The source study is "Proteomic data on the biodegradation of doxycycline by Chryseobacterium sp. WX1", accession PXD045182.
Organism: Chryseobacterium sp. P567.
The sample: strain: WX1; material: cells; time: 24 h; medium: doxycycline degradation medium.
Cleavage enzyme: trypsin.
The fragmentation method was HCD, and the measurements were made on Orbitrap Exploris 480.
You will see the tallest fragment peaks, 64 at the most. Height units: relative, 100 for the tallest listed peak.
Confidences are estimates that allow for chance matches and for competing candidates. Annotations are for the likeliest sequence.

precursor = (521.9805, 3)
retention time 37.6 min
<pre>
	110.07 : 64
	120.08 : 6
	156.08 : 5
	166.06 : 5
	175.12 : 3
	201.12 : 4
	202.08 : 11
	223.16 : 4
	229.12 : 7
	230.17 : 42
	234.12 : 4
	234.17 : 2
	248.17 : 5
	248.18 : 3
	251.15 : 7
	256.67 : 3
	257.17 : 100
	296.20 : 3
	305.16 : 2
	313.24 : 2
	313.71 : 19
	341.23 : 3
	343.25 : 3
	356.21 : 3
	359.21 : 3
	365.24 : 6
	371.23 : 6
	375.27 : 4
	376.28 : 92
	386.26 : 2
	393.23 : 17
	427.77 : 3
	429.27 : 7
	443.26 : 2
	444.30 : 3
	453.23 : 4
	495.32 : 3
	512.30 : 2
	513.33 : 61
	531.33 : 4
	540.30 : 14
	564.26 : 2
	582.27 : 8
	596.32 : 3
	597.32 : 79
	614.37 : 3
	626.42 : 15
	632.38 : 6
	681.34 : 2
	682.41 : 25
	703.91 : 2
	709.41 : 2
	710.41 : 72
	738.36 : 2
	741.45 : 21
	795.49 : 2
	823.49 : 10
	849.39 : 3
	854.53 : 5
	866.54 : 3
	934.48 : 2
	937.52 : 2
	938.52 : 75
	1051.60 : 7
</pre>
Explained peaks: y1 at 376.28; y2 at 513.33; y2++ at 257.17; y3 at 626.42; y3++ at 313.71; y4 at 741.45; y4++ at 371.23; y5 at 854.53; y5++ at 427.77; b1 at 393.23; b2 at 540.30; b3 at 597.32; b4 at 710.41; b5 at 823.49; b6 at 938.52; b7 at 1051.60; y2-H2O at 495.32; a1 at 365.24; a4 at 682.41; a5 at 795.49; int ID-CO at 201.12; int LH-CO at 223.16; int ID at 229.12; int LH at 251.15; Imm-H at 110.07; Imm-F at 120.08; tag ion at 230.17
Leading candidate: [TMT6plex]-YFGIIDLHK[TMT6plex]
Conf.: near certain
PTMs: a TMT 6/10/11-plex tag on the N-terminus and a TMT 6/10/11-plex tag on K9
Precursor error: -1.9 ppm
Explained intensity: 85%
Cleavages seen: 8 of 8
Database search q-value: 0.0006
Measured neutral mass: 1562.920 Da
Order not fixed by the main ion series: none